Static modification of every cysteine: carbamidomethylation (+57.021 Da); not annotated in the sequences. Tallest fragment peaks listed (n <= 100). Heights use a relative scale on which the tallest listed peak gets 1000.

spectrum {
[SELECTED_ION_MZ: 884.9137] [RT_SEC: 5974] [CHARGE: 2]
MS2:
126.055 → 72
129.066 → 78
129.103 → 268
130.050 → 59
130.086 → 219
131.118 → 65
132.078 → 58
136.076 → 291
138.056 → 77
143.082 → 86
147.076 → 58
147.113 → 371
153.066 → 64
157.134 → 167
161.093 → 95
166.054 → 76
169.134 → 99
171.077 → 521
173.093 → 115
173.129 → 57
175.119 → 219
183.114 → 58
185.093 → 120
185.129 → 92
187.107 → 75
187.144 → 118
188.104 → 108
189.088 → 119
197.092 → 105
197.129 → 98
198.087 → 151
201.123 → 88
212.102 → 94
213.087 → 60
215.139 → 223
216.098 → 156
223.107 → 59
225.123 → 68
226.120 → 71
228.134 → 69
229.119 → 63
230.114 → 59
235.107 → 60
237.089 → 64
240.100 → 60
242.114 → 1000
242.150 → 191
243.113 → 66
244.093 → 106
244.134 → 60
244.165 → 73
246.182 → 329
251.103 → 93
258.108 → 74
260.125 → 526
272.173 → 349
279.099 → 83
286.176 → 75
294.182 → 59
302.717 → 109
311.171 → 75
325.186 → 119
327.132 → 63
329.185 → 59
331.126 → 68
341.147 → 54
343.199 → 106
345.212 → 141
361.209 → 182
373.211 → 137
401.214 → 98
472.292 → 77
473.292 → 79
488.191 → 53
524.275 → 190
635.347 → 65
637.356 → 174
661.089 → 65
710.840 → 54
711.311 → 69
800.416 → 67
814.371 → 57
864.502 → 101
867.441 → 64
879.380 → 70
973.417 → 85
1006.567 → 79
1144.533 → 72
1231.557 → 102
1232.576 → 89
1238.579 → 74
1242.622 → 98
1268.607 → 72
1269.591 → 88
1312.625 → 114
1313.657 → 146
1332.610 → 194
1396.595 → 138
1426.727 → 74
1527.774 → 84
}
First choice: TSAITSM[Oxidation]M[Oxidation]NYLYDVK
Assignment confidence: secure
Mods: oxidation on M7 and oxidation on M8
Elemental formula: C76H121N17O27S2
Precursor mass error: +3.9 ppm
Intensity explained: 41%
Cleavages seen: 9 of 14
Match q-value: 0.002
From protein: G domain-containing protein (C18B2.5, H2KYV3)
Position in protein: 480-494
Taxon: Caenorhabditis elegans
Observed mass: 1767.813 Da
Order not shown by the fragments: T1-S2, T5-N9
Matched peaks: y(1)-H2O+ (129.103), y(1)-NH3+ (130.086), imm(Y) (136.076), y(1)+ (147.113), a(2)+ (161.093), b(2)-H2O+ (171.077), b(2)+ (189.088), b(3)-H2O+ (242.114), y(2)+ (246.182), b(3)+ (260.125), AIT internal (286.176), y(3)-H2O+ (343.199), a(4)+ (345.212), y(3)+ (361.209), b(4)+ (373.211), y(4)+ (524.275), y(5)+ (637.356), y(6)+ (800.416), y(9)-CH4SO+ (1144.533), y(11)-CH4SO+ (1332.610)

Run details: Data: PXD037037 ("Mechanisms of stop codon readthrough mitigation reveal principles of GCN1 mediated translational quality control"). Species listed for the study: Caenorhabditis elegans and Homo sapiens. Proteins were subjected to digestion with trypsin. The spectra come from Q Exactive HF, and fragmentation was by HCD.